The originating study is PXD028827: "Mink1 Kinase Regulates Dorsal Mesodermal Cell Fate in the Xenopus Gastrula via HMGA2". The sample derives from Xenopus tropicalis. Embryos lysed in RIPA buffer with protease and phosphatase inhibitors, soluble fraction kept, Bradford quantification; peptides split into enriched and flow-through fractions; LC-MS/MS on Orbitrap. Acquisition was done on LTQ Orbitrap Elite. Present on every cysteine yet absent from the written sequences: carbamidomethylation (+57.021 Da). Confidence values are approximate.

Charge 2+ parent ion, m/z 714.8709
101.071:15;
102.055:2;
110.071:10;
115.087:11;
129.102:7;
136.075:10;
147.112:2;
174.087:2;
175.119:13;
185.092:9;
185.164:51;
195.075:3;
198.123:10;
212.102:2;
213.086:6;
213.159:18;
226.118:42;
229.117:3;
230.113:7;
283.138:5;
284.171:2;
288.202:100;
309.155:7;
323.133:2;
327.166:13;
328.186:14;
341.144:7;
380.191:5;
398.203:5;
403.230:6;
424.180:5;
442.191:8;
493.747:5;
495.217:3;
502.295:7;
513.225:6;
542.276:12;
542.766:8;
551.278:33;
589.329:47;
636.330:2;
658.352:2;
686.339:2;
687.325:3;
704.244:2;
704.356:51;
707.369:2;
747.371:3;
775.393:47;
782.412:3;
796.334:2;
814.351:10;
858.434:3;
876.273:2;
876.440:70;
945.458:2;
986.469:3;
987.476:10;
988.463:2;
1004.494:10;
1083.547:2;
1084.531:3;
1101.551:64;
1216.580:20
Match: VIDPQTAN(deam)SVDLR
Confidence: 99%
Modified residues: deamidation on N8
Elemental formula: C60H101N17O23
Calculated mass: 1427.7256 Da
Mass error: +1.1 ppm
Bond coverage: 11 of 12
Neutral mass: 1427.727 Da
Residues the ladder does not order: V1-I2
Peak annotations:
101.071:15 [imm(Q)];
102.055:2 [none];
110.071:10 [none];
115.087:11 [none];
129.102:7 [none];
136.075:10 [none];
147.112:2 [none];
174.087:2 [none];
175.119:13 [y1];
185.092:9 [internal DP-CO];
185.164:51 [a2];
195.075:3 [none];
198.123:10 [internal PQ-CO];
212.102:2 [internal QT-H2O];
213.086:6 [internal DP];
213.159:18 [b2];
226.118:42 [internal PQ];
229.117:3 [internal ID];
230.113:7 [internal QT];
283.138:5 [none];
284.171:2 [none];
288.202:100 [y2];
309.155:7 [internal PQT-H2O];
323.133:2 [none];
327.166:13 [internal PQT];
328.186:14 [b3];
341.144:7 [internal DPQ];
380.191:5 [none];
398.203:5 [internal PQTA];
403.230:6 [y3];
424.180:5 [none];
442.191:8 [internal DPQT];
493.747:5 [y9-H2O++];
495.217:3 [none];
502.295:7 [y4];
513.225:6 [internal PQTAN(deam)];
542.276:12 [y10-H2O++];
542.766:8 [y10-NH3++];
551.278:33 [y10++];
589.329:47 [y5];
636.330:2 [b6-H2O];
658.352:2 [none];
686.339:2 [y6-H2O];
687.325:3 [y6-NH3];
704.244:2 [none];
704.356:51 [y6];
707.369:2 [b7-H2O];
747.371:3 [none];
775.393:47 [y7];
782.412:3 [none];
796.334:2 [none];
814.351:10 [none];
858.434:3 [y8-H2O];
876.273:2 [none];
876.440:70 [y8];
945.458:2 [none];
986.469:3 [none];
987.476:10 [y9-NH3];
988.463:2 [y9-NH3 iso1];
1004.494:10 [y9];
1083.547:2 [y10-H2O];
1084.531:3 [y10-NH3];
1101.551:64 [y10];
1216.580:20 [y11]